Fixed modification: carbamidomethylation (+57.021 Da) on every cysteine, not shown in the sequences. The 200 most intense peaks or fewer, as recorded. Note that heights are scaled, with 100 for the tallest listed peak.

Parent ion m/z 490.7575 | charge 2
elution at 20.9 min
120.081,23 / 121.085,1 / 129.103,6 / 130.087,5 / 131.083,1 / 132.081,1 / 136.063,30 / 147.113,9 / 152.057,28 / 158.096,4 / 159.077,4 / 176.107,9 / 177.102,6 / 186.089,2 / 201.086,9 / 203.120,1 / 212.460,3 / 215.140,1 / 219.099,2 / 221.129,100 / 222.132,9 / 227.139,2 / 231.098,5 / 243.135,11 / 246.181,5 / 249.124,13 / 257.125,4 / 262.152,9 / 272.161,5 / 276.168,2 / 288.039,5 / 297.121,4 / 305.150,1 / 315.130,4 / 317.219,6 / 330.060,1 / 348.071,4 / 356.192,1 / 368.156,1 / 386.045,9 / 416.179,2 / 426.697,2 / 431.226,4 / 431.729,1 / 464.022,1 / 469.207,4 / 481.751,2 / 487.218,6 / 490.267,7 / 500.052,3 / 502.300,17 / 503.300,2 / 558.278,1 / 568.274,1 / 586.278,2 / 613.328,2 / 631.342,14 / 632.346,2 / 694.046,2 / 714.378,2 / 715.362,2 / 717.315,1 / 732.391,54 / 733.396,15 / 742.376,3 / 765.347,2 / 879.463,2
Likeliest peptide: TFTEGQAVK
P(correct): 99%
Elemental formula: C43H69N11O15; Monoisotopic mass: 979.4975 Da; Precursor error: +3.0 ppm; Intensity explained: 63%; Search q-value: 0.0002; Protein's organism: Brucella abortus; Precursor neutral mass: 979.500 Da; Residues the ladder does not order: G5-Q6
Peak annotations: 120.081 -> immonium F, 121.085 -> immonium F iso1, 129.103 -> y1-H2O, 130.087 -> y1-NH3, 147.113 -> y1, 186.089 -> int. GQ, 221.129 -> a2, 222.132 -> a2 iso1, 231.098 -> int. TE, 246.181 -> y2, 249.124 -> b2, 257.125 -> int. GQA, 297.121 -> int. EGQ-H2O, 315.130 -> int. EGQ, 317.219 -> y3, 356.192 -> int. GQAV, 416.179 -> int. TEGQ, 431.226 -> y8-H2O(2+), 431.729 -> y8-H2O(2+) iso1, 481.751 -> precursor-H2O(2+), 502.300 -> y5, 503.300 -> y5 iso1, 613.328 -> y6-H2O, 631.342 -> y6, 632.346 -> y6 iso1, 714.378 -> y7-H2O, 715.362 -> y7-NH3, 732.391 -> y7, 733.396 -> y7 iso1, 879.463 -> y8

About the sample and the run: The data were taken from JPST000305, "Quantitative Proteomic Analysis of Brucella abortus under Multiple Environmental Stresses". Sampled organism(s): Brucella abortus. Recorded for this sample: strain: 104-M; material: cells. Proteolysis: trypsin. Tandem mass spectra were obtained on Q Exactive.